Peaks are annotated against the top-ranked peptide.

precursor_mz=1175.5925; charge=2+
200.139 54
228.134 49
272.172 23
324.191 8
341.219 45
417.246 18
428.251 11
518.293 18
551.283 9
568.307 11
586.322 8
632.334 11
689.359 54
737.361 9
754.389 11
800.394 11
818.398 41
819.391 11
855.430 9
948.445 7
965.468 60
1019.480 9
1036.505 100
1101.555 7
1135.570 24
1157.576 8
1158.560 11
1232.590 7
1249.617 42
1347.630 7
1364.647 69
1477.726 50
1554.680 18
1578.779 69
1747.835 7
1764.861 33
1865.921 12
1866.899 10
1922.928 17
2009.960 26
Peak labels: 417.246 y_4 | 518.293 y_5 | 632.334 y_6 | 689.359 y_7 | 818.398 y_8 | 965.468 y_9 | 1036.505 y_10 | 1135.570 y_11 | 1249.617 y_12 | 1364.647 y_13 | 1477.726 y_14 | 1578.779 y_15 | 1764.861 y_16 | 1865.921 y_17 | 1922.928 y_18 | 2009.960 y_19 | 228.134 b_2 | 341.219 b_3 | 428.251 b_4 | 586.322 b_6 | 1101.555 b_10 | 800.394 y_8-H2O | 948.445 y_9-NH3 | 1019.480 y_10-NH3 | 1232.590 y_12-NH3 | 1347.630 y_13-NH3 | 1747.835 y_16-NH3 | 324.191 b_3-NH3 | 568.307 b_6-H2O | 754.389 b_7-H2O | 855.430 b_8-H2O | 200.139 a_2
Leading candidate: NLLSGTWTLDNVAFEGNTGNVK (secure, 99%)
Theoretical neutral mass: 2349.1601 Da
Mass error: +4.4 ppm
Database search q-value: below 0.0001

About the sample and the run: The material is from Maribacter sp. MAR_2009_72. Recorded for this sample: strain: MAR_2009_72 (DSM 29384); material: cells; medium: HaHa_100V with 0.3 g/L casamino acids; treatment: galactose; dose: 2 g/L; time: harvest at OD600 0.25. Digestion protease: trypsin. The measurements used Q Exactive HF as the mass spectrometer and HCD for fragmentation.